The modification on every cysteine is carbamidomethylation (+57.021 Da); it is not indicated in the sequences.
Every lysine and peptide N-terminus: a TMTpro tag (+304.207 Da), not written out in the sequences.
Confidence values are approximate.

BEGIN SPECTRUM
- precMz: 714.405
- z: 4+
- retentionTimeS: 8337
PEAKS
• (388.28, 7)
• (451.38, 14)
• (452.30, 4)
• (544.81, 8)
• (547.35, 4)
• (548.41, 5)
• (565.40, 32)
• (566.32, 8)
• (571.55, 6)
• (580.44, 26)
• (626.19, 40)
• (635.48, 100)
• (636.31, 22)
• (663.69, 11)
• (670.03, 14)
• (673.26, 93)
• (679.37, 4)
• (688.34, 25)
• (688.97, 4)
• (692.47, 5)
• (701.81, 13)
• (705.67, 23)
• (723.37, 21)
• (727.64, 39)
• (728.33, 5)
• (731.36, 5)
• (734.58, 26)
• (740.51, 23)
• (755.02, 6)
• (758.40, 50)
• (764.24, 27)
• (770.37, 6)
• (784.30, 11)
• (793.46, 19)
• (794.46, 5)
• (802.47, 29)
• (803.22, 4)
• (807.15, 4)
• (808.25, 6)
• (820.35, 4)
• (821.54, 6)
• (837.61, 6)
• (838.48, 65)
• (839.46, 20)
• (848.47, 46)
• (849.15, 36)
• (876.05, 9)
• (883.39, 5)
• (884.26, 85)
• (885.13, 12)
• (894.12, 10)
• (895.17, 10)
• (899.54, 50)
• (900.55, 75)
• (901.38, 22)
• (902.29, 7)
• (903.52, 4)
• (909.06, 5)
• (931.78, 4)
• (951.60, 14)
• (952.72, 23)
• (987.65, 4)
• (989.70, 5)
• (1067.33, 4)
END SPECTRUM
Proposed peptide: LEMDLKDLEAHIDSANK
ID confidence: confident, 99%
Chemical formula: C106[13C]21H211N25[15N]6O39S
Calculated mass: 2853.5728 Da
Cleavages seen: 12 of 16
From protein: Myosin-9 (MYH9, P35579)
Residues: 1615-1631
Taxon: Homo sapiens
Precursor neutral mass: 2853.591 Da
Identified fragments: 451.38 is y1 +K; 565.40 is y2 +N; 723.37 is y4 +SA; 838.48 is y5 +D; 951.60 is y6 +I; 544.81 is y7^2+ +H; 580.44 is y8^2+ +A; 701.81 is y10^2+ +LE; 688.34 is y13^3+ +LKD; 793.46 is b4; 670.03 is b6^2+ +LK; 727.64 is b7^2+ +D; 784.30 is b8^2+ +L; 848.47 is b9^2+ +E; 884.26 is b10^2+ +A; 952.72 is b11^2+ +H; 635.48 is b11^3+; 673.26 is b12^3+ +I; 740.51 is b14^3+ +DS; 548.41 is y2-NH3; 821.54 is y5-NH3; 764.24 is b15^3+ or y15-H2O^3+; 452.30 is y1 13C; 566.32 is y2 13C; 794.46 is b4 13C; 839.46 is y5 13C

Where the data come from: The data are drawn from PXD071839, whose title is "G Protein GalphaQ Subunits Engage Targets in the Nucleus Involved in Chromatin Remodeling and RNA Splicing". Material from Homo sapiens was analysed. Proximity labeling screen to identify signaling partners of the G protein alpha subunit Galphaq in HEK293A cells using TurboID fused to wild-type or constitutively active (Q209L) Galphaq, with a plasma membrane-targeted TurboID-CaaX as a non-specific control, each in triplicate. Biotinylated proteins were captured by streptavidin and quantified by TMT10plex multiplexed LC-MS/MS. The sample: strain: HEK293A; material: cells; extract: streptavidin pulldown of biotinylated proteins; multiplexed conditions: Galphaq(Q209L)-TurboID, Galphaq(wild type)-TurboID, TurboID-CaaX control. Protein cleavage by trypsin. The measurements used Orbitrap Fusion as the mass spectrometer and CID for fragmentation. The fragment scans are low resolution (about ±0.5 m/z).